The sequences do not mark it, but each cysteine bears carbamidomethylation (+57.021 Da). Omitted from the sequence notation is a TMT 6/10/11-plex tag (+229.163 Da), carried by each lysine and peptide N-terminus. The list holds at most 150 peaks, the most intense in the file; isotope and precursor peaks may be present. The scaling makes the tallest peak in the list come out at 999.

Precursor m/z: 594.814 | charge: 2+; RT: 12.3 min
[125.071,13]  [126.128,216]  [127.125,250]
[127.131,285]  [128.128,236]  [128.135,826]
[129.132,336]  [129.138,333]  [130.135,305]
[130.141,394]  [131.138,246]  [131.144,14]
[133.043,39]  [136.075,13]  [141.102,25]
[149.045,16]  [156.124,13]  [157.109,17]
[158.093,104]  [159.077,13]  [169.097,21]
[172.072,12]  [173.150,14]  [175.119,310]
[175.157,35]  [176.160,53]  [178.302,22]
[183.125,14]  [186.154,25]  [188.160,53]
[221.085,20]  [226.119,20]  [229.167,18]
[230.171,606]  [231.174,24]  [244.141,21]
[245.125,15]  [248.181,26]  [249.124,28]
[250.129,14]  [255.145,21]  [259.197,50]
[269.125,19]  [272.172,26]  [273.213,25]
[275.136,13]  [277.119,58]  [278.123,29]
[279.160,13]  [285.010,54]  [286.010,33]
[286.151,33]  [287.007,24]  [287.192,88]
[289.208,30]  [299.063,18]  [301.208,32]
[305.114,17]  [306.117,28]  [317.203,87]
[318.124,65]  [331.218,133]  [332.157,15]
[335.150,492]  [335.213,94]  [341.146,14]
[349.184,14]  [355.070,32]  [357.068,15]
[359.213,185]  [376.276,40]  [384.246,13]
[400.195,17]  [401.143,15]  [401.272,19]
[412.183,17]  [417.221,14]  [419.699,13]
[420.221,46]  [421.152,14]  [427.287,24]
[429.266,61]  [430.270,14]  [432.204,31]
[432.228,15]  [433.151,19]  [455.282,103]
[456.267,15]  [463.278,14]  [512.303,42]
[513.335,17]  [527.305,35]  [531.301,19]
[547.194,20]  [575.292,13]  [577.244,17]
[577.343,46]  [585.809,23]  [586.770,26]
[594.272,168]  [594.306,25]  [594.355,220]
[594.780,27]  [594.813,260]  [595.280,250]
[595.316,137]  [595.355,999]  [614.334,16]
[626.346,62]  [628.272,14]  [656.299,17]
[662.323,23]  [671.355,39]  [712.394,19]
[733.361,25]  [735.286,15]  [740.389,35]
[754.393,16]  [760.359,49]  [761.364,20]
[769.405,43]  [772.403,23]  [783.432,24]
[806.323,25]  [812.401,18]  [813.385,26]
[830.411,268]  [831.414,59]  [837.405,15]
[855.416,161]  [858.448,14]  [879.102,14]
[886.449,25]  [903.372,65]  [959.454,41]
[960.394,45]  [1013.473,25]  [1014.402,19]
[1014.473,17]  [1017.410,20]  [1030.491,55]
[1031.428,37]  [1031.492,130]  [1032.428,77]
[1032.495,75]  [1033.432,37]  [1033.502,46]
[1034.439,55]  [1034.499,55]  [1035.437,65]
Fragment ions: 175.119 (y1 +R); 417.221 (y3 +NQ); 575.292 (y5 +GT); 662.323 (y6 +S); 733.361 (y7 +A); 830.411 (y8 +P); 359.213 (b1 +E); 456.267 (b2 +P); 527.305 (b3 +A); 614.334 (b4 +S); 671.355 (b5 +G); 772.403 (b6 +T); 886.449 (b7 +N); 157.109 (y1-H2O); 158.093 (y1-NH3); 286.151 (y2-NH3); 400.195 (y3-NH3); 812.401 (y8-H2O); 813.385 (y8-NH3); 754.393 (b6-H2O); 331.218 (a1); 858.448 (a7); 585.809 (p-H2O++); 594.813 (p++); 230.171 (whole tag); 126.128 (tag reporter); 127.125 (tag reporter); 127.131 (tag reporter); 128.128 (tag reporter); 128.135 (tag reporter); 129.132 (tag reporter); 129.138 (tag reporter); 130.135 (tag reporter); 130.141 (tag reporter); 131.138 (tag reporter); 131.144 (tag reporter); 231.174 (whole tag isotope); 595.316 (p++ isotope); 831.414 (y8 isotope)
Rank 1: EPASGTNQR - very strong, 99%
Matched intensity: 51% | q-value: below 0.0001 | Protein: COP9 signalosome complex subunit 7a (Cops7a, Q9CZ04) | Organism: Mus musculus | Observed mass: 1187.613 Da
Likely interfering peptide: GPAGNNDCR [z=2] - 335.150 (y2); 384.246 (b2); 455.282 (b3); 512.303 (b4); 626.346 (b5); 735.286 (y6); 740.389 (b6); 806.323 (y7); 855.416 (b7); 903.372 (y8)

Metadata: The specimen is from Mus musculus. Triton X-100 insoluble spinal cord fraction, EasyPep trypsin/Lys-C digestion, TMT labelling, pooled, high-pH reversed-phase fractionation into 8 fractions, 135 min nanoLC gradient, Orbitrap Fusion Lumos, MS2 at 50k resolution. Sample details: material: spinal cord, Triton X-100 insoluble fraction; extract: 0.5% Triton X-100 insoluble fraction. The proteins were cleaved with trypsin. Analysis was carried out on Orbitrap Fusion Lumos.